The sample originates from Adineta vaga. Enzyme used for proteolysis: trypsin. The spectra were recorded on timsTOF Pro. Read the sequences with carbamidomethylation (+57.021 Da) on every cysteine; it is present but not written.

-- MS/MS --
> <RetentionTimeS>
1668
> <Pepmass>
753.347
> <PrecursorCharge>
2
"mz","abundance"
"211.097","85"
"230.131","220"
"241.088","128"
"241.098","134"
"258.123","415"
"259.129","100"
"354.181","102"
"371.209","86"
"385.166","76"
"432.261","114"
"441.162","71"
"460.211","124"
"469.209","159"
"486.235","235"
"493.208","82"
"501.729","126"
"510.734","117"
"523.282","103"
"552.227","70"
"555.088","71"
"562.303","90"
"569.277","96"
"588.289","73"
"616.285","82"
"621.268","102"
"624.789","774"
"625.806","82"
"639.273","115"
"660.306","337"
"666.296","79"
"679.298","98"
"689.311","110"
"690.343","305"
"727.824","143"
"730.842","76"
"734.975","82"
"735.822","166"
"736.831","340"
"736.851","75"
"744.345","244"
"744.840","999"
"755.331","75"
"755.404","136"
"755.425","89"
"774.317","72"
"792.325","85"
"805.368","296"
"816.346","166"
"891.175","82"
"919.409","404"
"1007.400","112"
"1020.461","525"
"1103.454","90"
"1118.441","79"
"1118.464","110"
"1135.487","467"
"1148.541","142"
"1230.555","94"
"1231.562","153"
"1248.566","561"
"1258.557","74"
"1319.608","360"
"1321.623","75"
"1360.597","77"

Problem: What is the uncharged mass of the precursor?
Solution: It is 1504.679 Da, since (m/z − 1.00728) × 2 gives that value.

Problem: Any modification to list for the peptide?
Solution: Modifications to report: none.

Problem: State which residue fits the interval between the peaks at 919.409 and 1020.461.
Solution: That is a gap of 101.052, so it matches threonine (T) (residue mass 101.048).

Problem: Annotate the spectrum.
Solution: a2 at 230.131, b2 at 258.123, y2-17 at 259.129, b3 at 371.209, y3 at 432.261, y7^2 at 460.211, b4 at 486.235, y8-18^2 at 501.729, y8^2 at 510.734, b5-18 at 569.277, y10^2 at 624.789, y11^2 at 660.306, y5 at 690.343, parent-18^2 at 744.345, parent-17^2 at 744.840, y6 at 805.368, b7 at 816.346, y7 at 919.409, y8 at 1020.461, y9-17 at 1118.464, y9 at 1135.487, y10 at 1248.566, y11 at 1319.608

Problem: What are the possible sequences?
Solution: WALDTNDEEREK (prob. 99%)

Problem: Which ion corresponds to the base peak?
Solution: Peak at m/z 744.840, assigned parent-17^2: the whole peptide after loss of ammonia.

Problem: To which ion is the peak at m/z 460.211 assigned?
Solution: The annotation at m/z 460.211 is y7^2, which stands for the last 7 residues (NDEEREK), charge 2+.

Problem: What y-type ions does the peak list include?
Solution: y3, y5, y6, y7, y8, y9, y10 and y11.